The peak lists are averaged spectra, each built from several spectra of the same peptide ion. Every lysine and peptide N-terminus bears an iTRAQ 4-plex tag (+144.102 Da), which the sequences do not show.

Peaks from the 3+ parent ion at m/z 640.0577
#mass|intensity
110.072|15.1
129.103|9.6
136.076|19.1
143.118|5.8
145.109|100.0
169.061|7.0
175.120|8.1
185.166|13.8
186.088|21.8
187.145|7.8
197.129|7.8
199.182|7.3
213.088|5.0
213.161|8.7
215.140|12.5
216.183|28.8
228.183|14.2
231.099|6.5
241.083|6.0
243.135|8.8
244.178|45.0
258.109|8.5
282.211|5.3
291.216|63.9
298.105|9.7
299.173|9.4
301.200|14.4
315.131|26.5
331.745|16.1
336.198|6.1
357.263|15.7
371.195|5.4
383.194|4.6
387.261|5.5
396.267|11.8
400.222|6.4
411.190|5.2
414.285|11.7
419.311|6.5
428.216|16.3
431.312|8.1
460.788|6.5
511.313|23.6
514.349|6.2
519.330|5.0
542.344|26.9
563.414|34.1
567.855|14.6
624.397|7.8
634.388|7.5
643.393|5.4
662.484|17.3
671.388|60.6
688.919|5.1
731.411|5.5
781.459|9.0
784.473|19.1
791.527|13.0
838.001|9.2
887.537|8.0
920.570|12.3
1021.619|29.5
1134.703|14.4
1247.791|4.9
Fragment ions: 291.216 is y1, 563.414 is y2, 282.211 is y2^2, 662.484 is y3, 331.745 is y3^2, 791.527 is y4, 396.267 is y4^2, 920.570 is y5, 460.788 is y5^2, 1021.619 is y6, 511.313 is y6^2, 1134.703 is y7, 567.855 is y7^2, 1247.791 is y8, 624.397 is y8^2, 688.919 is y9^2, 781.459 is y11^2, 838.001 is y12^2, 244.178 is b1, 357.263 is b2, 414.285 is b3, 542.344 is b4, 671.388 is b5, 784.473 is b6, 387.261 is y4-H2O^2, 216.183 is a1, 514.349 is a4, 643.393 is a5, 634.388 is parent-NH3^3, 186.088 is int. GQ, 187.145 is int. IT-CO, 197.129 is int. IT-H2O, 213.088 is int. TE-H2O, 215.140 is int. IT, 231.099 is int. TE, 243.135 is int. EI, 258.109 is int. QE, 299.173 is int. IGQ, 315.131 is int. GQE, 371.195 is int. QEI, 428.216 is int. IGQE, 145.109 is whole tag
Possible identities:
#1 VIGQEIITEEVKK: 99%
Chemical formula: C78[13C]9H152N19[15N]3O25
Calculated monoisotopic mass: 1917.1512 Da

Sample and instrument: Taxonomy: Plasmodium falciparum. Precursor fragmentation: HCD.